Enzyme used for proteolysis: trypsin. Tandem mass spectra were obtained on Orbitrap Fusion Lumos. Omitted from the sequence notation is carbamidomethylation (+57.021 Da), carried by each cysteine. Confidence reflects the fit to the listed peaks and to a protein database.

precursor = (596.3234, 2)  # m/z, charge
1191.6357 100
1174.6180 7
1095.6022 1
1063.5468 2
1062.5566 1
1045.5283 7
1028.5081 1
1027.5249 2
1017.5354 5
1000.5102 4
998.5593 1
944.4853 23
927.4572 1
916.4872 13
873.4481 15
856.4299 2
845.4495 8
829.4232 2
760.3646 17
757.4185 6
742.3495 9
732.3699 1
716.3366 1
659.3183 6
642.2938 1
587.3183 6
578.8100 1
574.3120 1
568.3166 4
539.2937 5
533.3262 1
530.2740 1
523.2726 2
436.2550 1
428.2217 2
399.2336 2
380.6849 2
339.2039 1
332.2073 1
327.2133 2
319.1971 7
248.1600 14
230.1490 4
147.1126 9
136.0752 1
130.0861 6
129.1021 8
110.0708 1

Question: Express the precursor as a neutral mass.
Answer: First m/z − 1.00728, then × 2: 1190.632 Da.

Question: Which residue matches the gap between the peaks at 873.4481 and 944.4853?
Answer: Observed 71.0372, residue mass 71.0371, matched to alanine (A).

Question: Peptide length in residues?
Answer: The peptide is 10 residues long.

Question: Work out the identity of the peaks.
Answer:
m/z 147.1126: y1+
m/z 248.1600: y2+
m/z 319.1971: y3+
m/z 533.3262: y5+
m/z 399.2336: b3+
m/z 530.2740: b4+
m/z 659.3183: b5+
m/z 760.3646: b6+
m/z 380.6849: b6++
m/z 873.4481: b7+
m/z 944.4853: b8+
m/z 1045.5283: b9+
m/z 523.2726: b9++
m/z 129.1021: y1-H2O+
m/z 130.0861: y1-NH3+
m/z 230.1490: y2-H2O+
m/z 1017.5354: y9-H2O+
m/z 642.2938: b5-NH3+
m/z 742.3495: b6-H2O+
m/z 856.4299: b7-NH3+
m/z 428.2217: b7-H2O++
m/z 927.4572: b8-NH3+
m/z 1027.5249: b9-H2O+
m/z 1028.5081: b9-NH3+
m/z 732.3699: a6+
m/z 845.4495: a7+
m/z 916.4872: a8+
m/z 587.3183: precursor-H2O++
m/z 1191.6357: precursor+

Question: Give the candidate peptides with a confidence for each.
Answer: RLEMETLATK (confidence 99%)

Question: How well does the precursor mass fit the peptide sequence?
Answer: The mass error is -0.6 ppm, as the calculated m/z is 596.3237.